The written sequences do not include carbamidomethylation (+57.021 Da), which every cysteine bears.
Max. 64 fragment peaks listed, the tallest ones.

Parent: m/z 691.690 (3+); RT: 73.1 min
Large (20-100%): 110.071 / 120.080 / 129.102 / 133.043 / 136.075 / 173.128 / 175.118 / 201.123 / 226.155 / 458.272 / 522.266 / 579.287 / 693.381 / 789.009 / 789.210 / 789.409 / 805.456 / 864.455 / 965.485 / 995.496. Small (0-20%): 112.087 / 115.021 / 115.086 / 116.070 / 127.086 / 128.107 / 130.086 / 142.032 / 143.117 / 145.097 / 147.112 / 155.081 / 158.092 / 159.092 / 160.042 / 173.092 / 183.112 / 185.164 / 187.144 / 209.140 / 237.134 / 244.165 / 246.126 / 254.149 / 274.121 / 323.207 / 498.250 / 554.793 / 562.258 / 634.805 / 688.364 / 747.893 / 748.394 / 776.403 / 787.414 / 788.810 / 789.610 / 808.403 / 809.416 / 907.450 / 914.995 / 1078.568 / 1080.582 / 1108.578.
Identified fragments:
* 175.118 = y1 +R
* 522.266 = y4 +PSY
* 579.287 = y5 +G
* 805.456 = y7 +LL
* 965.485 = y8 +C
* 1078.568 = y9 +I
* 808.403 = y14++
* 201.123 = b2 +LS
* 458.272 = b4 +TR
* 864.455 = b8
* 995.496 = b9 +M
* 498.250 = b9++
* 1108.578 = b10 +I
* 554.793 = b10++
* 634.805 = b11++ +C
* 747.893 = b13++ +LL
* 776.403 = b14++ +G
* 158.092 = y1-NH3
* 562.258 = y5-NH3
* 183.112 = b2-H2O
* 173.128 = a2
* 1080.582 = a10
* 127.086 = GP-CO internal
* 155.081 = GP internal
* 246.126 = IC-CO internal
* 274.121 = IC internal
* 112.087 = R-NH3 immonium
* 133.043 = C(cam) immonium
* 136.075 = Y immonium
* 748.394 = b13++ iso1
Plausible peptides:
1) LSTRPPPN(+0.98)MICLLGPSYR, 0.95
Chemical formula: C91H149N25O26S2; Theoretical neutral mass: 2072.0547 Da; Matched intensity: 54%; Bond coverage: 9 of 17; Order taken from the database: L1-S2, T3-R4, P5-N8, P15-Y17

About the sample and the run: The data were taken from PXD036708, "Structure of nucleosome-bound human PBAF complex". The sample was sourced from Homo sapiens. Experimental condition: strain: Expi293F; material: purified recombinant PBAF complex bound to acetylated nucleosome; treatment: DSS cross-linking with ADP-BeF3. Protein digestion was performed with trypsin. Spectra were acquired by HCD fragmentation; the instrument was Q Exactive.